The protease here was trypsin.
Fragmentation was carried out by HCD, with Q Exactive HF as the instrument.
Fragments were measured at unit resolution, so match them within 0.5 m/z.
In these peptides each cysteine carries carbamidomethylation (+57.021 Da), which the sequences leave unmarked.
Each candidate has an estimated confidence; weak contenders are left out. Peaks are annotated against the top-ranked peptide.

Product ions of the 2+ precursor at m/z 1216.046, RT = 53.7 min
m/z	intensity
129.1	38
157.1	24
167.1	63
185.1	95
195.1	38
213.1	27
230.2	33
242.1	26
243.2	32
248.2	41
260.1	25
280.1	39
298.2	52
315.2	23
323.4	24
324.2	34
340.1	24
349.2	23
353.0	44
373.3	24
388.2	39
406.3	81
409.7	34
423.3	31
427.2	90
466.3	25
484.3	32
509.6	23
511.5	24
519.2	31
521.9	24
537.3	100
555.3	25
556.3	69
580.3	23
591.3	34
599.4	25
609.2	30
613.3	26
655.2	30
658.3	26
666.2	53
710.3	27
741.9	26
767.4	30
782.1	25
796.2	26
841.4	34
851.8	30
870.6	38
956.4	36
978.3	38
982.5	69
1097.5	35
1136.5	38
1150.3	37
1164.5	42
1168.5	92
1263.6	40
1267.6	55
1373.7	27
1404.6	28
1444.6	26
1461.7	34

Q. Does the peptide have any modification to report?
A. No, none.

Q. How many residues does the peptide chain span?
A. The peptide is 24 residues long.

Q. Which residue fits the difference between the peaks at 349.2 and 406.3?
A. A gap of 57.1 fits glycine (G), residue mass 57.0.

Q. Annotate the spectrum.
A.
537.3: y5
1168.5: y12
406.3: y4
982.5: y10
1267.6: y13
666.2: y6
1164.5: b11
248.2: y2
1263.6: b12
129.1: y1-H2O
1136.5: a11
1097.5: y11
841.4: b8
1461.7: y15
484.3: b5
767.4: y7
1404.6: y14
1444.6: y15-NH3
613.3: b6
466.3: b5-H2O
349.2: y3

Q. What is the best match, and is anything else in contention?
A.
1. DAPSLEEVEGHVADGSATEMGTTK, probability 99%